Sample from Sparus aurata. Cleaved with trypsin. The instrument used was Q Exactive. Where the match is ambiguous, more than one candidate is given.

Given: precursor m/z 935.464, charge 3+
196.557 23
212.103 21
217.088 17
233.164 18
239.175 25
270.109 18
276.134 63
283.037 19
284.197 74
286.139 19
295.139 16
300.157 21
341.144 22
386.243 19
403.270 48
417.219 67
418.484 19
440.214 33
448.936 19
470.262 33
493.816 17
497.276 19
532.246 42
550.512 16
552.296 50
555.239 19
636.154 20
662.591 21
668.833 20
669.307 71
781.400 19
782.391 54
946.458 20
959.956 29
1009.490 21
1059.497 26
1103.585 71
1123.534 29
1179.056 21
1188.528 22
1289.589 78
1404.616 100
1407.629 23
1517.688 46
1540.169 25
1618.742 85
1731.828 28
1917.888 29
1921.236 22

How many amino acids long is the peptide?
The peptide is 25 residues long.

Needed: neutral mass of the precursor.
Using (m/z − 1.00728) × 3, the mass is 2803.370 Da.

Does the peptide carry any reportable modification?
No, nothing to report.

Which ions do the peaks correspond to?
internal FQ = 276.134, b3 = 284.197, internal AVD = 286.139, internal DAL = 300.157, y3 = 417.219, y4 = 532.246, y5 = 669.307, y6 = 782.391, y8 = 1059.497, y20^2 = 1123.534, y21-17^2 = 1179.056, y9 = 1188.528, y10 = 1289.589, y11 = 1404.616, y12 = 1517.688, y13 = 1618.742, y14 = 1731.828, y16 = 1917.888

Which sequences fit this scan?
LGLFQGTAVDALTLDTENYLHDNQR (near certain)

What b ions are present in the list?
b3.

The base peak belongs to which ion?
m/z 1404.616 = y11; the last 11 residues (DTENYLHDNQR), charge 1+.

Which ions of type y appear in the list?
y3, y4, y5, y6, y8, y9, y10, y11, y12, y13, y14, y16 and y20.

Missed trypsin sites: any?
Count: 0.